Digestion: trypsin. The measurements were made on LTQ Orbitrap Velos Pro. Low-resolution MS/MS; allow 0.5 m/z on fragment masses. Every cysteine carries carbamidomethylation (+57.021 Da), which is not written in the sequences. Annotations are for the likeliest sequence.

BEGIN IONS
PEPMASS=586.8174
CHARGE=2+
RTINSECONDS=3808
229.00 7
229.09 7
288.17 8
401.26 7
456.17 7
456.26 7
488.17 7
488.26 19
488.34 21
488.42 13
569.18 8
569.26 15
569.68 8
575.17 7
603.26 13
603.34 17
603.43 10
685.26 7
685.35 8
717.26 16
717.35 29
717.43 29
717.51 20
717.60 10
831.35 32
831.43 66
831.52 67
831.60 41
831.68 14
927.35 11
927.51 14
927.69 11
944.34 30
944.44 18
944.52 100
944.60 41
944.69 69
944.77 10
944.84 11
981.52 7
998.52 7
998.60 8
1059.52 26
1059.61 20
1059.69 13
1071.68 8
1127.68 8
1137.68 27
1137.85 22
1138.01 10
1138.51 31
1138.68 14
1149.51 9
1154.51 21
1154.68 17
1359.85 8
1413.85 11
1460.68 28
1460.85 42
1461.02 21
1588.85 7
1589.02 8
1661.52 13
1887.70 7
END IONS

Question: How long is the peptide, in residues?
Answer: A total of 10 residues.

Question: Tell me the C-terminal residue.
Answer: R = arginine.

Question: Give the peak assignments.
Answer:
288.17: y2
401.26: y3
488.34: y4
603.34: y5
717.35: y6
831.52: y7
944.52: y8
1059.52: y9
229.00: b2
456.26: b4
685.35: b6
998.60: b9
927.51: y8-17
981.52: b9-17

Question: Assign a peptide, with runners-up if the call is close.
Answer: IDINNDSLLR
Certainty: 0.99

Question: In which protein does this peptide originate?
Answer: NifU-like N terminal domain protein (TS59_0550, A0AAE2EJQ5, Mycoplasma mycoides), residues 2 to 11.

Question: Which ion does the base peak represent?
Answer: The annotation at m/z 944.52 is y8, which stands for the last 8 residues (INNDSLLR), charge 1+.

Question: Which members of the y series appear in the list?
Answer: y2, y3, y4, y5, y6, y7, y8 and y9.

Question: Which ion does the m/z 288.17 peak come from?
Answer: The peak at m/z 288.17 is the ion y2, which here means the last 2 residues (LR), charge 1+.